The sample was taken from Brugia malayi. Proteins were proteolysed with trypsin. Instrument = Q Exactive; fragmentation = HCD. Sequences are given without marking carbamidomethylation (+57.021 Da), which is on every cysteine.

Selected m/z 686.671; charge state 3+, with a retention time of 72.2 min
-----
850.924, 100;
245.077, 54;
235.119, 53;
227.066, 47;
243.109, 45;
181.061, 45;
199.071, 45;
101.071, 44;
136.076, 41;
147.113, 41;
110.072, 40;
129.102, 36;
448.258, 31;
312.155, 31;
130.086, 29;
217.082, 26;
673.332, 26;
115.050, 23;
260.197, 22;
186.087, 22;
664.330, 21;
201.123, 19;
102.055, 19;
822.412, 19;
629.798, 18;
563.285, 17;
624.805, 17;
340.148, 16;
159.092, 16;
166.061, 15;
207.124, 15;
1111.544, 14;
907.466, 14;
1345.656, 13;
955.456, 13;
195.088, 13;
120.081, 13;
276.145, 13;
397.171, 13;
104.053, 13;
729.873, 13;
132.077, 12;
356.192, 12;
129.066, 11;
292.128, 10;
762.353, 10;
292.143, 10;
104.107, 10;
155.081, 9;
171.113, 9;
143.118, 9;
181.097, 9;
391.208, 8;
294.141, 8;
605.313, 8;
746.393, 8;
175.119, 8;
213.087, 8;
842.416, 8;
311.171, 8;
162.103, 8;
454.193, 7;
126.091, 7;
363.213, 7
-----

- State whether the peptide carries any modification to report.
  None.

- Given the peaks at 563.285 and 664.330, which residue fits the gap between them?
  Measured gap 101.045 versus residue mass 101.048: a match to threonine (T).

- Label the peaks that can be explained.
  y1 +K at 147.113 | y2 +L at 260.197 | y4 +GM at 448.258 | y5 +D at 563.285 | y6 +T at 664.330 | y8 +YQ at 955.456 | y10 +GV at 1111.544 | y11++ +H at 624.805 | y12 +P at 1345.656 | y12++ at 673.332 | y13++ +L at 729.873 | y15++ +GQ at 822.412 | y16++ +G at 850.924 | y17++ +I at 907.466 | y17+++ at 605.313 | b2 +ED at 245.077 | y1-H2O at 129.102 | y1-NH3 at 130.086 | y16-NH3++ at 842.416 | b2-H2O at 227.066 | b3-H2O at 340.148 | b4-H2O at 397.171 | b5-H2O at 454.193 | a1 at 102.055 | a2 at 217.082 | GG internal at 115.050 | IG-CO internal at 143.118 | IG internal at 171.113 | GQ internal at 186.087 | HG internal at 195.088 | PH-CO internal at 207.124 | PH internal at 235.119 | GGQ internal at 243.109 | YQ internal at 292.128 | IGGQ internal at 356.192 | PHGV internal at 391.208 | imm(Q) at 101.071 | imm(M) at 104.053 | imm(H) at 110.072 | imm(Y) at 136.076

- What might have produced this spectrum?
  EDIGGQLPHGVYQTDGMLK
ID confidence: near certain